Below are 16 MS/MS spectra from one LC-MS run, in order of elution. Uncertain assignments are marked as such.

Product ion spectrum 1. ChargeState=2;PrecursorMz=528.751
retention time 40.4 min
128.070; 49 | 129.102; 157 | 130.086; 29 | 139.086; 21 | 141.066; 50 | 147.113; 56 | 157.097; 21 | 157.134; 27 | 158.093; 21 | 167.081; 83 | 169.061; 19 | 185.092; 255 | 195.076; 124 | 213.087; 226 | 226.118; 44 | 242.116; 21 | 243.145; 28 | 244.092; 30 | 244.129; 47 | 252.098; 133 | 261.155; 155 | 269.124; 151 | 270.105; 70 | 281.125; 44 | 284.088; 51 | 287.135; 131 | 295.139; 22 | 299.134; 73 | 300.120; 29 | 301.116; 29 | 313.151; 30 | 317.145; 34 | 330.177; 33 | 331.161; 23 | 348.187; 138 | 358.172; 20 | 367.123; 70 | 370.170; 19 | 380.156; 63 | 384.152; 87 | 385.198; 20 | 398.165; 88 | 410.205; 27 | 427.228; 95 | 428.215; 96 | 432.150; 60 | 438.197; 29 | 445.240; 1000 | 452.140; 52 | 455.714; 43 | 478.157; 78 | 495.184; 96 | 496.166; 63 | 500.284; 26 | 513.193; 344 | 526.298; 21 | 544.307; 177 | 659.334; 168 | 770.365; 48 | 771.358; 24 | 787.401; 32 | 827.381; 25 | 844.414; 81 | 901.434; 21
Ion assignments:
445.240	y(4)
513.193	b(5)
185.092	a(2)
213.087	b(2)
544.307	y(5)
659.334	y(6)
129.102	y(1)-H2O
261.155	y(2)
348.187	y(3)
252.098	b(3)-H2O
195.076	b(2)-H2O
428.215	y(4)-NH3
495.184	b(5)-H2O
427.228	y(4)-H2O
398.165	b(4)
844.414	y(8)
299.134	PSN internal
270.105	b(3)
496.166	b(5)-NH3
380.156	b(4)-H2O
147.113	y(1)
128.070	a(1)
770.365	y(7)-NH3
244.129	y(2)-NH3
281.125	PSN-H2O internal
330.177	y(3)-H2O
244.092	QD internal
130.086	y(1)-NH3
301.116	GQD internal
243.145	y(2)-H2O
827.381	y(8)-NH3
331.161	y(3)-NH3
242.116	a(3)
901.434	y(9)
526.298	y(5)-H2O
385.198	y(7)-H2O(2+)
370.170	a(4)
ID: [+26.0157]-EGGQDVPSNK (85%)

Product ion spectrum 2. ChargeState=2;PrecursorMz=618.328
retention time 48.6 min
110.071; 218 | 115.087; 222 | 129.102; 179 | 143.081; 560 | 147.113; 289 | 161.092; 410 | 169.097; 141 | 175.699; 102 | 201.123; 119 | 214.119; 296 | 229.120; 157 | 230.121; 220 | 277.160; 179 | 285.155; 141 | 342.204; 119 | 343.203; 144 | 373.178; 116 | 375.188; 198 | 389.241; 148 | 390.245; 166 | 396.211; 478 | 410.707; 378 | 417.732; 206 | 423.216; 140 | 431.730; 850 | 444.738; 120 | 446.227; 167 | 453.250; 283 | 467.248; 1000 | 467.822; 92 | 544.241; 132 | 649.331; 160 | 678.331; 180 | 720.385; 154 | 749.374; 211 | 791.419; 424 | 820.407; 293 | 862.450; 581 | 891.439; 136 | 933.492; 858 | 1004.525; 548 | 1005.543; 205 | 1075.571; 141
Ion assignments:
467.248	b(10)(2+)
933.492	b(10)
431.730	b(9)(2+)
862.450	b(9)
143.081	y(2)-H2O
1004.525	b(11)
396.211	b(8)(2+)
791.419	b(8)
161.092	y(2)
214.119	y(3)-H2O
110.071	immonium H
649.331	b(6)
720.385	b(7)
1075.571	b(12)
285.155	y(4)-H2O
423.216	b(9)-NH3(2+)
ID: LAQQHAAAAAAAAA (99%)

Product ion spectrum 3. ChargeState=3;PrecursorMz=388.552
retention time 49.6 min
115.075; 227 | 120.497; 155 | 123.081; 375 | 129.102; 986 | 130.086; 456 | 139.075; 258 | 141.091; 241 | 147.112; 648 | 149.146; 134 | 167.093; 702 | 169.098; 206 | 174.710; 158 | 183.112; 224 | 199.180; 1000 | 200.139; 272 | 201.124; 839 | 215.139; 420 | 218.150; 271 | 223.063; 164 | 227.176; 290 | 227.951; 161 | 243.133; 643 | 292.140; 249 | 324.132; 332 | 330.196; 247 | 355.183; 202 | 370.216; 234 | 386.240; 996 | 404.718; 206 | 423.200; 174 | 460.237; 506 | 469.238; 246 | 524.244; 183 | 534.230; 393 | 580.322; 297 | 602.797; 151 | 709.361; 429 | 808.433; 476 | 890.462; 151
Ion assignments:
199.180	a(2)
386.240	y(4)
129.102	y(1)-H2O
201.124	y(2)-NH3
147.112	y(1)
243.133	LE internal
460.237	y(8)-H2O(2+)
808.433	y(7)
130.086	y(1)-NH3
709.361	y(6)
215.139	LE-CO internal
324.132	EH[+57.0215] internal
580.322	y(5)
227.176	b(2)
200.139	y(2)-H2O
218.150	y(2)
292.140	H[+57.0215]P internal
469.238	y(8)(2+)
404.718	y(7)(2+)
169.098	PA internal
355.183	y(6)(2+)
423.200	VEH[+57.0215] internal
ID: LLEVEH[+57.0215]PAAK (75%)

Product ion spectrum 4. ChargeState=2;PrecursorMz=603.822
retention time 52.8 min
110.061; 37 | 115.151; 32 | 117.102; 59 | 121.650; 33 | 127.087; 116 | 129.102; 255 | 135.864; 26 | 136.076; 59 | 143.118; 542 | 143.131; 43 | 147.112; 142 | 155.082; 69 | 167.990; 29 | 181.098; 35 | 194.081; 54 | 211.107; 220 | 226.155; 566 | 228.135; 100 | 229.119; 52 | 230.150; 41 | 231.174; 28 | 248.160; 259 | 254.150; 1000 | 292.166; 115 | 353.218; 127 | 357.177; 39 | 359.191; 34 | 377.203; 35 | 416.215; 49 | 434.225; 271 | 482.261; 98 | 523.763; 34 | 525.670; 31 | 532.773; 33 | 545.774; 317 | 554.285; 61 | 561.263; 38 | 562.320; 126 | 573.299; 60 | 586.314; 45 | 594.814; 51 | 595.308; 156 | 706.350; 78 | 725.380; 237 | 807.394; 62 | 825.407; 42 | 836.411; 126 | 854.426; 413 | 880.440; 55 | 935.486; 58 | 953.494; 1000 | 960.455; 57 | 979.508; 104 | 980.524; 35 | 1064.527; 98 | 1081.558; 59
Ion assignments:
254.150	b(2)
953.494	y(8)
226.155	a(2)
854.426	y(7)
434.225	y(4)
248.160	y(2)
129.102	y(1)-H2O
725.380	y(6)
211.107	VE-H2O internal
595.308	precursor-NH3(2+)
147.112	y(1)
353.218	b(3)
562.320	y(5)
836.411	y(7)-H2O
292.166	YK internal
228.135	QV internal
1064.527	y(9)-NH3
482.261	b(4)
1081.558	y(9)
136.076	immonium Y
935.486	y(8)-H2O
229.119	VE internal
594.814	precursor-H2O(2+)
416.215	y(4)-H2O
230.150	y(2)-H2O
357.177	QVE internal
377.203	y(3)
359.191	y(3)-H2O
ID: [+26.0157]-VQVEYKGETK (90%)

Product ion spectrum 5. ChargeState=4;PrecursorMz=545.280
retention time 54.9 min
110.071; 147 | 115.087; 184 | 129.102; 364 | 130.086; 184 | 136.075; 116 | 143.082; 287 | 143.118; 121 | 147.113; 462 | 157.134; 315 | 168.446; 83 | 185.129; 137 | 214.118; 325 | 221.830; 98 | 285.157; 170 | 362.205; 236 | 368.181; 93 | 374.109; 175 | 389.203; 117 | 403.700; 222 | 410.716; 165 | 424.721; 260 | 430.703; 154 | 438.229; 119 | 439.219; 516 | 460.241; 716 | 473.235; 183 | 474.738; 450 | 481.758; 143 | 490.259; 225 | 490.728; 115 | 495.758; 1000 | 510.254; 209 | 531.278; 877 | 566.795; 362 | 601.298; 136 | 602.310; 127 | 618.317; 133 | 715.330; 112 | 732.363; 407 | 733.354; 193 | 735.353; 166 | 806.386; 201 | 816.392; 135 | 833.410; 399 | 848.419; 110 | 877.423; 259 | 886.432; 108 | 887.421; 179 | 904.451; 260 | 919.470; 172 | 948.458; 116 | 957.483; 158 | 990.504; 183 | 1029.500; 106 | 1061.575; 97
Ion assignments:
495.758	b(10)(2+)
531.278	b(11)(2+)
460.241	b(9)(2+)
147.113	y(1)
732.363	y(7)
833.410	y(8)
129.102	y(1)-H2O
566.795	b(12)(2+)
214.118	AAA internal
157.134	a(2)
143.082	AA internal
424.721	b(8)(2+)
904.451	y(9)
362.205	y(4)
490.259	y(5)
130.086	y(1)-NH3
115.087	AA-CO internal
990.504	b(10)
473.235	y(5)-NH3
887.421	y(9)-NH3
919.470	b(9)
285.157	AAAA internal
957.483	y(10)-H2O
110.071	immonium H
185.129	b(2)
601.298	y(6)-NH3
816.392	y(8)-NH3
618.317	y(6)
602.310	b(13)(2+)
389.203	b(7)(2+)
715.330	y(7)-NH3
886.432	y(9)-H2O
1029.500	y(11)-NH3
ID: LAQQH[+57.0215]AAAAAAAAAATNQQGSAK (65%)

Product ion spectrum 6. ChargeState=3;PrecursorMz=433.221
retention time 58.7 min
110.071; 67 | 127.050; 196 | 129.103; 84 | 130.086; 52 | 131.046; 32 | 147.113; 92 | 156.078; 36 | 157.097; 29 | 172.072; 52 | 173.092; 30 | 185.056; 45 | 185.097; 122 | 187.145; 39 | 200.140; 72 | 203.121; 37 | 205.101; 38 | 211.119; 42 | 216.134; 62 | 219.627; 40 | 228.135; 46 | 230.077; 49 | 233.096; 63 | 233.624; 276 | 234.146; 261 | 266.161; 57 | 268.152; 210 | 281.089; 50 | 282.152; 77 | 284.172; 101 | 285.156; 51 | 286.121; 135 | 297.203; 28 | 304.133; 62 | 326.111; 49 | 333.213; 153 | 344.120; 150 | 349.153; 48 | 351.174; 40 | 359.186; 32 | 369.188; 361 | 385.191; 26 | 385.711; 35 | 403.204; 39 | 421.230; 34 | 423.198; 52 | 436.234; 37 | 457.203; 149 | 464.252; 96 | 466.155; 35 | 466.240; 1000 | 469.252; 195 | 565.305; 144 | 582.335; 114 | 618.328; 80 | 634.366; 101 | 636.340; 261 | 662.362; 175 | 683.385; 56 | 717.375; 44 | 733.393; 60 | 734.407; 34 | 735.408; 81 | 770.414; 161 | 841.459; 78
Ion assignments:
469.252	y(4)
770.414	y(7)
344.120	b(3)
457.203	b(4)
565.305	y(5)-NH3
582.335	y(5)
284.172	y(2)
147.113	y(1)
129.103	y(1)-H2O
841.459	y(8)
110.071	immonium H
266.161	y(2)-H2O
683.385	y(6)
130.086	y(1)-NH3
285.156	GNL internal
326.111	b(3)-H2O
230.077	b(2)
385.711	y(7)(2+)
421.230	y(8)(2+)
ID: [+57.0215]-DGNLASTLGQHK (65%); D[+57.0215]GNLASTLGQHK (5%)
The site of the modification is ambiguous.

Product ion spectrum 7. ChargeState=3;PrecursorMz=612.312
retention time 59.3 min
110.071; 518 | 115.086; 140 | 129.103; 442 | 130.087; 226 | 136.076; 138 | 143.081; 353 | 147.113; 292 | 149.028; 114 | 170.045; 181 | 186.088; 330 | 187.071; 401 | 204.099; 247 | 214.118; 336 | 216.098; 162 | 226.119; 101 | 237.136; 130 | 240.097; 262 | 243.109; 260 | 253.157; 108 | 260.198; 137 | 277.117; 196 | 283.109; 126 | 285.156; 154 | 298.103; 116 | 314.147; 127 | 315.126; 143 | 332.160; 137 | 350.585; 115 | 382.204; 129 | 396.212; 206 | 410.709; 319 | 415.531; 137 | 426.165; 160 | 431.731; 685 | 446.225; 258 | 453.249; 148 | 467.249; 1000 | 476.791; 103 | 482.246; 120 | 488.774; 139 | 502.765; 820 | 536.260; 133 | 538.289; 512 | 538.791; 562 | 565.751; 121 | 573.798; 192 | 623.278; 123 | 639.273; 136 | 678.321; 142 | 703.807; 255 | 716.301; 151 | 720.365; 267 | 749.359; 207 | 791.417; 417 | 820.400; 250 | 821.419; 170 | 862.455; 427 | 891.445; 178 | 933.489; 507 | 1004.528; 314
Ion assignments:
467.249	b(10)(2+)
502.765	b(11)(2+)
431.731	b(9)(2+)
538.791	b(12)(2+)+i
110.071	immonium H
538.289	b(12)(2+)
933.489	b(10)
862.455	b(9)
791.417	b(8)
187.071	y(2)-NH3
143.081	AA internal
214.118	AAA internal
186.088	y(2)-H2O
1004.528	b(11)
243.109	NQ internal
204.099	y(2)
396.212	b(8)(2+)
573.798	b(13)(2+)
216.098	TN internal
285.156	AAAA internal
315.126	y(3)-NH3
115.086	AA-CO internal
332.160	y(3)
314.147	y(3)-H2O
ID: LAQQHAAAAAAAAAATNQQG (90%)

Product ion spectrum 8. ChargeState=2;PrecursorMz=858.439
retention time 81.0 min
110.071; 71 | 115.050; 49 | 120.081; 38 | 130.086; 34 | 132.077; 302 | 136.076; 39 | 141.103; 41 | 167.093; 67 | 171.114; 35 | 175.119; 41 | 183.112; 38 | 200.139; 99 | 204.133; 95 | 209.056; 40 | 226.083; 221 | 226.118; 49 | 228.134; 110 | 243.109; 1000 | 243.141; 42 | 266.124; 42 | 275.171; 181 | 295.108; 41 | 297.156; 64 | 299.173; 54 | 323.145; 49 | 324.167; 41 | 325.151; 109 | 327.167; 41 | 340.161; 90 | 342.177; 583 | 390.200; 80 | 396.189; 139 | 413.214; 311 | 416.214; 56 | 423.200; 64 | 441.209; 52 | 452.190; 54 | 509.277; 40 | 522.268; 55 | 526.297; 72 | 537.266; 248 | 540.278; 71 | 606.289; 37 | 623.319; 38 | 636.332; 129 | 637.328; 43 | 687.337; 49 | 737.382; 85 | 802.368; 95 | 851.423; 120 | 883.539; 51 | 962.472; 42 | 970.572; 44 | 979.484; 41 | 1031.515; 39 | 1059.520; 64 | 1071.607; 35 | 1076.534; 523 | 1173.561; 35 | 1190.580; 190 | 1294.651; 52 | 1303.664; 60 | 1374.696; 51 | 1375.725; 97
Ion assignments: no ion series assigned
ID: unidentified

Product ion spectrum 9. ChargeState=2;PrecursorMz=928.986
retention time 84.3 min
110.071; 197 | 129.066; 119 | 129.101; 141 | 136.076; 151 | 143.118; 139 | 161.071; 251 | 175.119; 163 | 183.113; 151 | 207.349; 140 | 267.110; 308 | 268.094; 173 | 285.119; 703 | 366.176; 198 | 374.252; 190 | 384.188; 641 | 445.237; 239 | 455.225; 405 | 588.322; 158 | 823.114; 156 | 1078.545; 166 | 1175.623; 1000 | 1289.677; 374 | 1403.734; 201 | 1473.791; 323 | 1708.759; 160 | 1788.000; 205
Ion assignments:
1175.623	y(10)
285.119	b(2)
384.188	b(3)
455.225	b(4)
1289.677	y(11)
1473.791	y(13)
267.110	b(2)-H2O
366.176	b(3)-H2O
374.252	y(3)
268.094	b(2)-NH3
1078.545	y(9)
175.119	y(1)
588.322	y(10)(2+)
129.066	a(1)
ID: [+42.0106]-NQVALNPQNTVFDAKR (75%)

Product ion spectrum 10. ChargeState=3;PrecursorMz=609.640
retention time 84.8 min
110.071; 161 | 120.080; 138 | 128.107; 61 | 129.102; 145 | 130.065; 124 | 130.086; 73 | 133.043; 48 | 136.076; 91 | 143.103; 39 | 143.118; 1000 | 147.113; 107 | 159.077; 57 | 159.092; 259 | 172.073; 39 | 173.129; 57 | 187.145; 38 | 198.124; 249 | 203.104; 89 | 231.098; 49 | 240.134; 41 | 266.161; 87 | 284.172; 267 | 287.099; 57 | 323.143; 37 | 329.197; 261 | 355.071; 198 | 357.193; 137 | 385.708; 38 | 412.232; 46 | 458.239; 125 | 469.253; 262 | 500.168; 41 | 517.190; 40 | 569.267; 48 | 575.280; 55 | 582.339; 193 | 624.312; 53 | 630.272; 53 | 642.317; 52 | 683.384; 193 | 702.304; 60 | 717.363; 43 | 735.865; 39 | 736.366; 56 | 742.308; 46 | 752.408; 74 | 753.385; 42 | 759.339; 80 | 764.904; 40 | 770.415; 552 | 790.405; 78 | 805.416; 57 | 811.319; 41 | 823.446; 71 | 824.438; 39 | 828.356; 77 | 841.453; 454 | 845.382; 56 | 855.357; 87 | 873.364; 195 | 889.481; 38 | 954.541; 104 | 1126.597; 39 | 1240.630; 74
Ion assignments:
143.118	a(1)
770.415	y(7)
841.453	y(8)
284.172	y(2)
469.253	y(4)
329.197	a(2)
159.092	immonium W
873.364	b(7)
582.339	y(5)
683.384	y(6)
110.071	immonium H
129.102	y(1)-H2O
357.193	b(2)
458.239	b(3)
147.113	y(1)
954.541	y(9)
203.104	TE-CO internal
266.161	y(2)-H2O
855.357	b(7)-H2O
759.339	b(6)
1240.630	y(12)
752.408	y(7)-H2O
130.086	y(1)-NH3
823.446	y(8)-H2O
702.304	b(5)
159.077	AS internal
287.099	DGN internal
736.366	y(14)(2+)+i
845.382	a(7)
231.098	TE internal
569.267	b(4)-H2O
412.232	y(3)
753.385	y(7)-NH3
172.073	GN internal
735.865	y(14)(2+)
824.438	y(8)-NH3
385.708	y(7)(2+)
ID: [+57.0215]-IWTEDGNLASTLGQHK (75%)

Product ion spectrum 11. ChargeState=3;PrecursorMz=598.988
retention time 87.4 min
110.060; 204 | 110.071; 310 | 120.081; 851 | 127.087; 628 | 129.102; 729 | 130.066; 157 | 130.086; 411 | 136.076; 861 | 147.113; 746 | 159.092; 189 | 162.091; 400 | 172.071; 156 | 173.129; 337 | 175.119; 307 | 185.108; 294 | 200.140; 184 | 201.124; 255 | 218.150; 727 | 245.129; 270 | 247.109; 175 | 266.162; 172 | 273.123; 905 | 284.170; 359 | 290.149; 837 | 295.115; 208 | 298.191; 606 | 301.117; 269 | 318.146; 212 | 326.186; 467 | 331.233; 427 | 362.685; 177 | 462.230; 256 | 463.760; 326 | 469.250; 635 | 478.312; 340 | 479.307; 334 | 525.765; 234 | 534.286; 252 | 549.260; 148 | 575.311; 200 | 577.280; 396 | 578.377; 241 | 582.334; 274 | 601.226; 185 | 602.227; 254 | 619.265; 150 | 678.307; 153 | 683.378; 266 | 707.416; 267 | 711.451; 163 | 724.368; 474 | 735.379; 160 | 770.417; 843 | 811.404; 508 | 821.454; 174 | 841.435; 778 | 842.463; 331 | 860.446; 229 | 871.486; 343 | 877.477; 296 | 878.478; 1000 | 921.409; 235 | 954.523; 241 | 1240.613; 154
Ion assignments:
770.417	y(7)
841.435	b(7)
147.113	y(1)
129.102	y(1)-H2O
469.250	y(4)
298.191	a(2)
326.186	b(2)
130.086	y(1)-NH3
284.170	y(2)
110.071	immonium H
582.334	y(5)
683.378	y(6)
954.523	b(8)
159.092	immonium W
266.162	y(2)-H2O
735.379	y(14)(2+)
1240.613	y(12)
ID: [+26.0157]-IWTKDGNLASTLGQHK (80%)

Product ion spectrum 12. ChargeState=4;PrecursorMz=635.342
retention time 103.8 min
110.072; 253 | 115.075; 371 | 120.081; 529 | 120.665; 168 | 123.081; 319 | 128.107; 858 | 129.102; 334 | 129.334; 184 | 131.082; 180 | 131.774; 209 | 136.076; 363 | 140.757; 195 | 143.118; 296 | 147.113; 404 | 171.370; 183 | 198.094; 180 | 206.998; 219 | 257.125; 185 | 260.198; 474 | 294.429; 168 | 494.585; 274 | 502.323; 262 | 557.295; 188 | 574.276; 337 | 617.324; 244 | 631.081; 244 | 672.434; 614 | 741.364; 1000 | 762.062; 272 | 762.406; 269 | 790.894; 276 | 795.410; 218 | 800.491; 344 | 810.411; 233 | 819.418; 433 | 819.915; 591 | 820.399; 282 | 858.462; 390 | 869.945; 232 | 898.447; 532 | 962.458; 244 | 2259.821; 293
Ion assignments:
741.364	b(12)(2+)
128.107	a(1)
672.434	y(6)
819.915	b(14)(2+)+i
898.447	b(16)(2+)
260.198	y(2)
819.418	b(14)(2+)
147.113	y(1)
800.491	y(8)
129.102	y(1)-H2O
790.894	b(13)(2+)
494.585	b(12)(3+)
762.062	y(21)(3+)
502.323	y(4)
617.324	b(10)-H2O(2+)
631.081	precursor-NH3(4+)
962.458	b(18)(2+)
810.411	b(14)-H2O(2+)
869.945	b(15)(2+)
ID: [+42.0106]-IVSRPEELREDDVGTGAGLLEIK (55%)

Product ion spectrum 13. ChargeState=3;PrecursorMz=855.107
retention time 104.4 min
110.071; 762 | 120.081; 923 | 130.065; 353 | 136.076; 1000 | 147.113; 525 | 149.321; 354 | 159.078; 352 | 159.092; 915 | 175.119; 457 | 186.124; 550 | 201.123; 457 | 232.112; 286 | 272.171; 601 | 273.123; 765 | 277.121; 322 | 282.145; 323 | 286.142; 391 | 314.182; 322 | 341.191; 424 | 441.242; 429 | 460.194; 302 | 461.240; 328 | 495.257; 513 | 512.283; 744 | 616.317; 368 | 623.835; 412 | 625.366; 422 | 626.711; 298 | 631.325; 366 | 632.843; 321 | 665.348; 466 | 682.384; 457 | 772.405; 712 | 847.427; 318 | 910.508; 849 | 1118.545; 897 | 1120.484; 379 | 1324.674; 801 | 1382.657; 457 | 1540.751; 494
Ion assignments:
136.076	immonium Y
120.081	immonium F
1118.545	y(10)
910.508	b(9)
110.071	immonium H
512.283	b(5)
772.405	y(7)
186.124	y(2)-H2O
147.113	y(1)
495.257	b(5)-NH3
1540.751	y(14)
682.384	b(7)
1382.657	y(12)
441.242	b(4)
341.191	y(3)
625.366	b(6)
286.142	GID internal
616.317	y(5)
159.078	GT internal
632.843	b(13)-H2O(2+)
ID: [+26.0157]-AKNTAIGIDLGTTYSC[+57.0215]VGVFQHGK (85%)

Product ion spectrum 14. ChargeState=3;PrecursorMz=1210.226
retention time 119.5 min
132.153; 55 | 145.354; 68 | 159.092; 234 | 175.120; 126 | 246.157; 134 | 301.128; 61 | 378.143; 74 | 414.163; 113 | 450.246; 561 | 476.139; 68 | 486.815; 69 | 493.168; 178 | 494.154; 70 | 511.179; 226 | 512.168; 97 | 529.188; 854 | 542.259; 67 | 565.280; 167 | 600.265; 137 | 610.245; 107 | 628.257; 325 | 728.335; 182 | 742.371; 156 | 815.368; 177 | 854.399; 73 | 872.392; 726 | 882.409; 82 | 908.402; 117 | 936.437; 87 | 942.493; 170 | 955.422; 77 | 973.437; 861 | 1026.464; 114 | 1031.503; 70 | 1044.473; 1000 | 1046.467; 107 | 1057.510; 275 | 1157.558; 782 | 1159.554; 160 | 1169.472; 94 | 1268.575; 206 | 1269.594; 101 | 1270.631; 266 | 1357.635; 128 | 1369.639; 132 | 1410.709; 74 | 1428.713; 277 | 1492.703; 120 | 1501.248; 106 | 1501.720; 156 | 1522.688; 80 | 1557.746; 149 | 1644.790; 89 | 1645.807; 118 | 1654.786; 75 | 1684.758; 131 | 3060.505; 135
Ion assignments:
1044.473	y(10)
973.437	y(9)
529.188	b(5)
1157.558	y(11)
872.392	y(8)
450.246	y(4)
628.257	b(6)
1428.713	y(14)
1270.631	y(12)
159.092	immonium W
511.179	b(5)-H2O
1268.575	b(12)
728.335	y(6)
815.368	y(7)
565.280	y(5)
1557.746	y(15)
600.265	a(6)
246.157	y(2)
1369.639	b(13)
1684.758	b(16)
175.120	y(1)
1492.703	y(28)-NH3(2+)
1645.807	y(16)+i
1026.464	y(10)-H2O
414.163	b(4)
610.245	b(6)-H2O
512.168	b(5)-NH3
1644.790	y(16)
955.422	y(9)-H2O
1410.709	y(14)-H2O
542.259	PSNKD internal
301.128	WN internal
ID: [+42.0106]-EGGQDVPSNKDVTSLDWNSEGTLLATGSYDGFAR (65%)

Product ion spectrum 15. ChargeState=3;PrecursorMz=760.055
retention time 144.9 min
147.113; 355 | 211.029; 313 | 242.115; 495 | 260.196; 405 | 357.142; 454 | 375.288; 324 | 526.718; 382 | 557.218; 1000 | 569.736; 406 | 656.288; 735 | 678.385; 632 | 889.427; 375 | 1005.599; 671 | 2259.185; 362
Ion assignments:
557.218	b(5)
656.288	b(6)
1005.599	y(9)
678.385	y(6)
242.115	b(2)
357.142	b(3)
260.196	y(2)
147.113	y(1)
ID: [+26.0157]-SQDAEVGDGTTSVTLLAAEFLK (40%)

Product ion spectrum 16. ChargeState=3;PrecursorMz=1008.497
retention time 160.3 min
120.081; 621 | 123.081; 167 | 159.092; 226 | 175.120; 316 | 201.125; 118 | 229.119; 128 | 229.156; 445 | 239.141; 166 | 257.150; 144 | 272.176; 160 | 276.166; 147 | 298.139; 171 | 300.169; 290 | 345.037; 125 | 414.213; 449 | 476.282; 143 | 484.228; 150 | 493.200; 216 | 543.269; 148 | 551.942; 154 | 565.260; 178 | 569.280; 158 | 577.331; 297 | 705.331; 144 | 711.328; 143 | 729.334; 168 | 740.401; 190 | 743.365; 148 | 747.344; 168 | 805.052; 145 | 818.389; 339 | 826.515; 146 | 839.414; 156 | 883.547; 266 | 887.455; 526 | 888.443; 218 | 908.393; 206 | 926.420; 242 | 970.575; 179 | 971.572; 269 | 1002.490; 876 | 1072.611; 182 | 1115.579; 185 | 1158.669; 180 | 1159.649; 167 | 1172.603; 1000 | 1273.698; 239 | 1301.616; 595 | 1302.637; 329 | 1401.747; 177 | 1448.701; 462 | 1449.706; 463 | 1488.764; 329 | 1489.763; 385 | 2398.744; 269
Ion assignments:
1172.603	y(10)
1002.490	y(8)
120.081	immonium F
1301.616	y(11)
887.455	y(7)
1449.706	y(12)+i
1448.701	y(12)
229.156	a(2)
818.389	b(8)
175.120	y(1)
577.331	y(5)
740.401	y(6)
1115.579	y(9)
729.334	b(7)-H2O
747.344	b(7)
239.141	b(2)-H2O
276.166	y(2)
257.150	b(2)
476.282	y(4)
229.119	ID internal
201.125	LS internal
ID: [+42.0106]-TLSSSTQASLEIDSLFEGIDFYTSITR (85%)

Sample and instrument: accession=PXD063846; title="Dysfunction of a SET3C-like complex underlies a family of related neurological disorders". Sample species: Mus musculus. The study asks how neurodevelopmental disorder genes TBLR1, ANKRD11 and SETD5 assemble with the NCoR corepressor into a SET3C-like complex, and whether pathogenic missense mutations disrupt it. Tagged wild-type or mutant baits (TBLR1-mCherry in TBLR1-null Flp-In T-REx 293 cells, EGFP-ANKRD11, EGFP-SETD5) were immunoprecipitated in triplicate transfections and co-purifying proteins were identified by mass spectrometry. Recorded for this sample: strain: Flp-In T-REx 293; material: cells; genotype: TBLR1 knockout; treatment: bait: wild-type TBLR1-mCherry. The peptides result from digestion with trypsin. Method used for fragmentation: HCD.